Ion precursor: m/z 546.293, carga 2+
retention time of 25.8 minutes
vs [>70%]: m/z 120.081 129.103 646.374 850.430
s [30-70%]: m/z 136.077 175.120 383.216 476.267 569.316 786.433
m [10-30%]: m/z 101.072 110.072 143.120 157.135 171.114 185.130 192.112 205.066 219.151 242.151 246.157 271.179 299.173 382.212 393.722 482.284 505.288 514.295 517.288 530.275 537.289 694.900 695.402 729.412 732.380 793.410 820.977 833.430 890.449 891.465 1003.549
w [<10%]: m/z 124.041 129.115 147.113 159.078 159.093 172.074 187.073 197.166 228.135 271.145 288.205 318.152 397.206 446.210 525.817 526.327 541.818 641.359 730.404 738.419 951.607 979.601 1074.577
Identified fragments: [(101.072, "a2"), (129.115, "imm(R)"), (175.120, "y1"), (228.135, "int(GLG)"), (242.151, "b3"), (271.179, "y2-NH3"), (288.205, "y2"), (299.173, "b4"), (318.152, "int(LGM(+15.99))"), (382.212, "b5-CH4SO"), (397.206, "y7²⁺"), (446.210, "b5"), (476.267, "y4"), (514.295, "p-CH4SO²⁺"), (530.275, "y5-NH3"), (537.289, "p-H2O²⁺"), (646.374, "y6"), (729.412, "y7-CH4SO"), (786.433, "y8-CH4SO"), (793.410, "y7"), (850.430, "y8")]
Putative peptide: AGLGM(+15.99)VAGMLR
How sure: 99%
Calculated mass: 1090.5627 Da
Matched intensity: 41%
Bond coverage: 6 of 10
Neutral mass: 1090.571 Da
Probable co-eluting peptide: KLELREPIKALGTYSVHAR (4+, m/z 546.07): y2 246.157, y3 383.216, y4 482.284, y5 569.316, y6 732.380, y7 833.430, y8 890.449, b8 979.601, y10 1074.577

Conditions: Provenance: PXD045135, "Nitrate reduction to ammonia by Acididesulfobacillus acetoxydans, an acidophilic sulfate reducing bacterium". Sample: Acididesulfobacillus acetoxydans. Conditions of this sample: strain: DSM 29876; material: cells; medium: anoxic basal medium with glycerol and yeast extract; time: mid-exponential phase; treatment: sulfate as electron acceptor (20 mM sulfate). Enzymatic digestion was performed using trypsin. Setup: Orbitrap Exploris 480, HCD.